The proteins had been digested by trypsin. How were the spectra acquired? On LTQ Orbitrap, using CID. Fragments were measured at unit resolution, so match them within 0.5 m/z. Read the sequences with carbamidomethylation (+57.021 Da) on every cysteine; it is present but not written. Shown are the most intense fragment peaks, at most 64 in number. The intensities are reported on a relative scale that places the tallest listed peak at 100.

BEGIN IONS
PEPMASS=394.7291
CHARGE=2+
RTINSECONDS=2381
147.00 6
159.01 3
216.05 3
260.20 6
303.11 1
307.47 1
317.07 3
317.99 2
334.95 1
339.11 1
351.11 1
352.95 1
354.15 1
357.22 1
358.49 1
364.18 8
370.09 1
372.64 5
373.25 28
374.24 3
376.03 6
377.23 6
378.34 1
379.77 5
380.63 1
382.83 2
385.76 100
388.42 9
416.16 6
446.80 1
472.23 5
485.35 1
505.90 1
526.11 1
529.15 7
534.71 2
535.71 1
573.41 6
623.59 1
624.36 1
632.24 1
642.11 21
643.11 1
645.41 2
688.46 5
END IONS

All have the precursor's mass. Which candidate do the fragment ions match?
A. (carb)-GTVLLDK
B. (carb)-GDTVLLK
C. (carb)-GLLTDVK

Answer: B
How many b and y ions does each candidate match? 3 for A, 11 for B and 3 for C.

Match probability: 85%
Fragment annotation: y1+ 147.00 | y2+ 260.20 | y3+ 373.25 | y4+ 472.23 | y5+ 573.41 | y6+ 688.46 | b2+ 216.05 | b3+ 317.07 | b4+ 416.16 | b5+ 529.15 | p-H2O++ 385.76 | y3+ M+1 374.24